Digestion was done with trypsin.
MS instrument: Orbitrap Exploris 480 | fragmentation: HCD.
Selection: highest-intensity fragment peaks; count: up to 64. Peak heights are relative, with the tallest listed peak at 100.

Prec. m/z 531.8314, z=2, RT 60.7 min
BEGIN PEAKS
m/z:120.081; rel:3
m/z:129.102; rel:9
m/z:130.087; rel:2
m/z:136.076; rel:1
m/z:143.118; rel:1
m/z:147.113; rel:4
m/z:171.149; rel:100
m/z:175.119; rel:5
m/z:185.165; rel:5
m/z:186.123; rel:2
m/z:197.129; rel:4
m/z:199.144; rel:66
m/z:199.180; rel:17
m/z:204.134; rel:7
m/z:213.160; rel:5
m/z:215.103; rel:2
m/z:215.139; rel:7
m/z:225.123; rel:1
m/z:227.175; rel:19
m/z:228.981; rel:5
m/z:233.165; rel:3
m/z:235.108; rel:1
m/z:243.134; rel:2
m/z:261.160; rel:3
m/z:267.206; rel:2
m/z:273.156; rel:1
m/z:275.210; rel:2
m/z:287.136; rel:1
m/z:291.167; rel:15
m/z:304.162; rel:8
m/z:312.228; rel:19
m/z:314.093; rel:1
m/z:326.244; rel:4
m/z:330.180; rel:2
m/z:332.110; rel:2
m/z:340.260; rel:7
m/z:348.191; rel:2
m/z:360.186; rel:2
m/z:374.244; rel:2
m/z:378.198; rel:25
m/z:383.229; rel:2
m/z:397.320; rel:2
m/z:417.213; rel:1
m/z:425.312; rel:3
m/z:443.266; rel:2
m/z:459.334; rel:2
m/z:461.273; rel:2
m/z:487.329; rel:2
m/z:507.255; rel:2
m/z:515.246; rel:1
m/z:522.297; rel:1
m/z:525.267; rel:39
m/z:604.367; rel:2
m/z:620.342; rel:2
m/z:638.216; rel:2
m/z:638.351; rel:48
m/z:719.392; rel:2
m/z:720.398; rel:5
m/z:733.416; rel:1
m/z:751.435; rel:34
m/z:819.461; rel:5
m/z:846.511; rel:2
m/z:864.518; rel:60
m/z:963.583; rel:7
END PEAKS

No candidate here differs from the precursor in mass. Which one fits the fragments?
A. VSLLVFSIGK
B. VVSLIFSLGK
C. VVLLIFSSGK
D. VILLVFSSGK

Option: C; peptide: VVLLIFSSGK.

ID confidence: 99%
Ion assignments:
  147.113 y1 +K
  204.134 y2 +G
  291.167 y3 +S
  378.198 y4 +S
  525.267 y5 +F
  638.351 y6 +I
  751.435 y7 +L
  864.518 y8 +L
  963.583 y9 +V
  199.144 b2 +VV
  312.228 b3 +L
  425.312 b4 +L
  129.102 y1-H2O
  130.087 y1-NH3
  186.123 y2-H2O
  273.156 y3-H2O
  360.186 y4-H2O
  507.255 y5-H2O
  620.342 y6-H2O
  846.511 y8-H2O
  171.149 a2
  397.320 a4
  185.165 internal VL-CO
  199.180 internal LL-CO
  213.160 internal VL
  227.175 internal LL
  233.165 internal IF-CO
  235.108 internal FS
  261.160 internal IF
  326.244 internal VLL
  330.180 internal IFS-H2O
  340.260 internal LLI
  348.191 internal IFS
  374.244 internal LIF
  461.273 internal LIFS
  487.329 internal LLIF
  120.081 Imm-F